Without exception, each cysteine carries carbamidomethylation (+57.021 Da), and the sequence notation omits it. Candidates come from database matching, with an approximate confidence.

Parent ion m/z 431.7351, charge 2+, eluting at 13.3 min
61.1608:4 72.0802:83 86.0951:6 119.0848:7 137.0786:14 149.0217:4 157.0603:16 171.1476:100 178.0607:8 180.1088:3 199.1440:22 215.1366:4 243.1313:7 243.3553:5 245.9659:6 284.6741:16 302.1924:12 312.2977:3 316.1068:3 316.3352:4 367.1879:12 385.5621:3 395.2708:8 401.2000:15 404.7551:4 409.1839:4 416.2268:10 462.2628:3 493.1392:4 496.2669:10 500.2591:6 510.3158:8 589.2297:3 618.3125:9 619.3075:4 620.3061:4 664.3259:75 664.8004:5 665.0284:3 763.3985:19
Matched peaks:
ion	m/z
immonium V	72.0802
a2	171.1476
b2	199.1440
b4	401.2000
y4	462.2628
y6	664.3259
y7	763.3985
Ranked matches:
- VVSDVTSR, 0.80
- something else, 0.20

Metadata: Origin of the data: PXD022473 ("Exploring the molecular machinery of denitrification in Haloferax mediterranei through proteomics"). Sampled organism(s): Haloferax mediterranei ATCC 33500. Sample conditions: strain: R-4 (ATCC 33500); material: membrane fraction (detergent micelles); genotype: wild type; treatment: anaerobic with 50 mM nitrate (denitrifying); time: 6 days anaerobic incubation; medium: 20% salt water with 0.5% yeast extract; extract: Triton X-100 solubilised membrane proteins; method: reversed-phase peptide LC, positive ESI QTOF, Auto MS/MS. The sample was digested using trypsin. For these spectra the fragmentation method was CID.